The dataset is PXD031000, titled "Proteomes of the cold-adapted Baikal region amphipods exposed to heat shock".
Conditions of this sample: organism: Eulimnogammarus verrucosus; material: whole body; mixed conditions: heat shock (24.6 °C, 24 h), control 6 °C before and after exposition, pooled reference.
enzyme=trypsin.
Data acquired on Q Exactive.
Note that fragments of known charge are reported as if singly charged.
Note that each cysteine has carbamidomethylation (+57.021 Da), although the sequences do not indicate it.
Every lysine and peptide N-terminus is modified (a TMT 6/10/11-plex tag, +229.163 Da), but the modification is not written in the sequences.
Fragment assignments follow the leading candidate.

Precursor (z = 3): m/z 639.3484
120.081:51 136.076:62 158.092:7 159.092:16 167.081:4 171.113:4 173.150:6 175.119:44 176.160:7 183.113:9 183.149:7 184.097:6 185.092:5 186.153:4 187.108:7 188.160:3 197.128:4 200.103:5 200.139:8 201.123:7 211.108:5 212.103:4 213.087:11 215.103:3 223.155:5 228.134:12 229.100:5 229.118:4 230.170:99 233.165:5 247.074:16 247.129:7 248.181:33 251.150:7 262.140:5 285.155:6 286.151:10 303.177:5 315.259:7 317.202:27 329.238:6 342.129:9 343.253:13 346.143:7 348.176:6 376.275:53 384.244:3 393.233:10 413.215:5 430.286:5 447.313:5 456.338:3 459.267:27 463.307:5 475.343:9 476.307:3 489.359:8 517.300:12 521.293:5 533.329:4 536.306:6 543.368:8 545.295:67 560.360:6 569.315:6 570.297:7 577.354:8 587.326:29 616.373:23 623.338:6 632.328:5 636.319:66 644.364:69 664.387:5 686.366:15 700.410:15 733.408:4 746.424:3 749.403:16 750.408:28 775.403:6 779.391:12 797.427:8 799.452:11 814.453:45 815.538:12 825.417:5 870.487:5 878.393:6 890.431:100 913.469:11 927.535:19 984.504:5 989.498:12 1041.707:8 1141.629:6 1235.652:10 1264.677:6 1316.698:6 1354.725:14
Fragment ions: y1 175.119 | y2 303.177 | y4 459.267 | y5 587.326 | y6 700.410 | y7 814.453 | y8 927.535 | y10 1141.629 | b1 317.202 | b3 545.295 | b4 644.364 | b5 775.403 | b6 890.431 | b7 989.498 | y1-NH3 158.092 | y2-NH3 286.151 | y5-NH3 570.297 | y7-NH3 797.427 | y12-NH3 1354.725 | a3 517.300 | a4 616.373 | int QGV 285.155 | int VMD 346.143 | int NIQG 413.215 | cleaved tag 230.170
Candidate: SPMVMDVLNIQGVQR
Chance of being right: 99%
PTMs: only the fixed ones
Molecular formula: C79[13C]4H143N22[15N]O24S2
Calculated monoisotopic mass: 1915.0222 Da
Precursor mass error: +0.6 ppm
Intensity explained: 47%
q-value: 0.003